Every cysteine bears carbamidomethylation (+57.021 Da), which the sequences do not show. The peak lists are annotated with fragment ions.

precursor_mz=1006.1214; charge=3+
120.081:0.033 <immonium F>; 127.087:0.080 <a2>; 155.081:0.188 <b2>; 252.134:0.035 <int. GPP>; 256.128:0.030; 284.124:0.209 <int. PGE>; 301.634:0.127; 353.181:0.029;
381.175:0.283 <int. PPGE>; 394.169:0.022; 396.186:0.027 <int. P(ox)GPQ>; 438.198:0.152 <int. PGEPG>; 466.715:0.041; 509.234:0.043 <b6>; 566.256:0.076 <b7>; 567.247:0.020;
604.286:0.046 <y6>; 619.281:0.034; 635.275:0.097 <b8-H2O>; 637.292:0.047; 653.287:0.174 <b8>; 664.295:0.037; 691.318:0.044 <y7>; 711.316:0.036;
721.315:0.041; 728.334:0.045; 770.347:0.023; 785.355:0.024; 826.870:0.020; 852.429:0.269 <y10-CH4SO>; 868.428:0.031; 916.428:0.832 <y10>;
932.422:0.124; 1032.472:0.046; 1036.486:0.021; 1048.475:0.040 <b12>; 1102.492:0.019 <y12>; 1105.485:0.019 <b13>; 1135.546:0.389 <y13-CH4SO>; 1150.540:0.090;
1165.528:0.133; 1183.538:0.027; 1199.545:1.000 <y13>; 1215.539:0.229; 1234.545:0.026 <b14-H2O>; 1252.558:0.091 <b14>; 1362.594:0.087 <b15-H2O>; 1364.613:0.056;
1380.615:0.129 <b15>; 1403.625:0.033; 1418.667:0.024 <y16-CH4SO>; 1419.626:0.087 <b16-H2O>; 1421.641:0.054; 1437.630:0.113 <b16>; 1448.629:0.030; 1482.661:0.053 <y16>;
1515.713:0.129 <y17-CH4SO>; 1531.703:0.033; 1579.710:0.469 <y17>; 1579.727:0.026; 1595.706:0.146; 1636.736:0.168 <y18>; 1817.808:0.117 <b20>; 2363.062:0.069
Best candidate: GPP(ox)GPSGSP(ox)GPQGFQGPPGEPGEPGASGAM(ox)GPR
Conf.: 45%
Runners-up: GPPGP(ox)SGSP(ox)GPQGFQGPPGEPGEPGASGAM(ox)GPR [20%]
Observed mass: 3015.342 Da

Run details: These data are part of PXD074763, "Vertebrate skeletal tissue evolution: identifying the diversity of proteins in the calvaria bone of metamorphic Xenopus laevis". Organism(s): Xenopus laevis. Conditions of this sample: material: calvaria bone (frontoparietal); time: stage NF60 (metamorphic tadpole). Proteins were subjected to digestion with trypsin. The mass spectrometer used for acquisition was Q Exactive HF-X. Multiply charged fragments may be listed at their singly charged m/z, since the data were charge-deconvoluted.